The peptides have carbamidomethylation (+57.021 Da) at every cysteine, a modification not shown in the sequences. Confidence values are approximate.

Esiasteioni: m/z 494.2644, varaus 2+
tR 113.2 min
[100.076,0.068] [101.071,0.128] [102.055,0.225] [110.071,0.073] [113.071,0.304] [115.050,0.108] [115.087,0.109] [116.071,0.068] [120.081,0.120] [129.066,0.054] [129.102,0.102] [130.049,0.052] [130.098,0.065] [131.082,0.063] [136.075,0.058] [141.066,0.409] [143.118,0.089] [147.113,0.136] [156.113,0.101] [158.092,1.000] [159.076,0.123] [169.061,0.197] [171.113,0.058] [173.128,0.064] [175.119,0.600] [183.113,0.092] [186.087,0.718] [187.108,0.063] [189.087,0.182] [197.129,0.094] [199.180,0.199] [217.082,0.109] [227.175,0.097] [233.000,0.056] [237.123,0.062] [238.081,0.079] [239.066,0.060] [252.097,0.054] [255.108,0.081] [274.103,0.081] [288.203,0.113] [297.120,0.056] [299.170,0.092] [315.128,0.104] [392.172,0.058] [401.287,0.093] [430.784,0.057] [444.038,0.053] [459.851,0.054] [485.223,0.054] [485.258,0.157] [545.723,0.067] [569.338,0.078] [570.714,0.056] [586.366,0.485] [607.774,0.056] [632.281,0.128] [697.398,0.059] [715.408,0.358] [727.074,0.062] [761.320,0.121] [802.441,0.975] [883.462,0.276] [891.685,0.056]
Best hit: NASEGQLLR - 99%
Molecular formula: C40H70N14O15 | Theoretical neutral mass: 986.5145 Da | Bonds covered: 6 of 8 | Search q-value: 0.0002 | From protein: Bm10549 (Bm10549, A0A0K0INM4) | Protein positions: 41-49 | Observed mass: 986.514 Da | Order not fixed by the main ion series: N1-A2, G5-Q6
Annotation: 101.07: Q immonium, 102.06: E immonium, 131.08: internal AS-CO, 141.07: internal AS-H2O, 158.09: a2+, 159.08: internal AS, 169.06: b2-NH3+, 175.12: y1+, 186.09: b2+, 189.09: internal SE-CO, 199.18: internal LL-CO, 217.08: internal SE, 227.18: internal LL, 255.11: b3-H2O+, 274.10: internal SEG, 288.20: y2+, 297.12: internal EGQ-H2O, 299.17: internal GQL, 315.13: internal EGQ, 401.29: y3+, 485.26: prec-H2O++, 569.34: y5-NH3+, 586.37: y5+, 697.40: y6-H2O+, 715.41: y6+, 802.44: y7+

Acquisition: Species: Brugia malayi. Recorded for this sample: material: whole worms; time: adult male; treatment: PNGase F deglycosylation in 18O water; extract: total tryptic peptides (no enrichment). Enzyme: trypsin. The peptides were measured on Q Exactive.